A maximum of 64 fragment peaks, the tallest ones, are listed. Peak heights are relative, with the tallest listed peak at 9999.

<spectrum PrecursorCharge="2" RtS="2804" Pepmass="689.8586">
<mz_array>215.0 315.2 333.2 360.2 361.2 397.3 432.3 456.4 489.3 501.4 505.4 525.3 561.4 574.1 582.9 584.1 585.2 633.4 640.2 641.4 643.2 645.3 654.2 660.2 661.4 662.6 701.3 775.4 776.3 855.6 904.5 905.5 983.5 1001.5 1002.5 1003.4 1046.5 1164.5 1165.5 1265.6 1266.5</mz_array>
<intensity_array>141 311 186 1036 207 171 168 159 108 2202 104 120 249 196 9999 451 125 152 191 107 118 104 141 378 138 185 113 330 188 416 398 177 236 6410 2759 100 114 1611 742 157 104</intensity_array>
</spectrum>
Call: ITYPEDVEVSVK - 99%
Modifications: none
Formula: C62H99N13O22
Theoretical neutral mass: 1377.7028 Da
Precursor error: -0.1 ppm
Share of listed intensity explained: 88%
Backbone bonds with an ion: 7 of 11
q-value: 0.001
Protein match: Putative 60S ribosomal protein L9 (C3747_104g112, A0A2V2ULX3)
Position in protein: 9-20
Species: Trypanosoma cruzi
Order not shown by the fragments: I1-T2, D6-V7, S10-K12
Peaks accounted for:
  333.2 y3
  432.3 y4
  561.4 y5
  775.4 y7
  904.5 y8
  1001.5 y9
  501.4 y9++
  1164.5 y10
  582.9 y10++
  1046.5 b9
  315.2 y3-H2O
  983.5 y9-H2O
  360.2 b3-H2O
  701.3 b6-H2O
  361.2 b3-H2O iso1
  776.3 y7 iso1
  905.5 y8 iso1
  1002.5 y9 iso1
  1165.5 y10 iso1

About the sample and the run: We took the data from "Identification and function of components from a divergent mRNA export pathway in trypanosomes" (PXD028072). organism=Trypanosoma cruzi Dm28c. Sample conditions: strain: Dm28c; treatment: pull-down bait TcSub2. Protein digestion was performed with trypsin. Source instrument: LTQ Orbitrap XL ETD. MS2 resolution: low (0.5 m/z tolerance).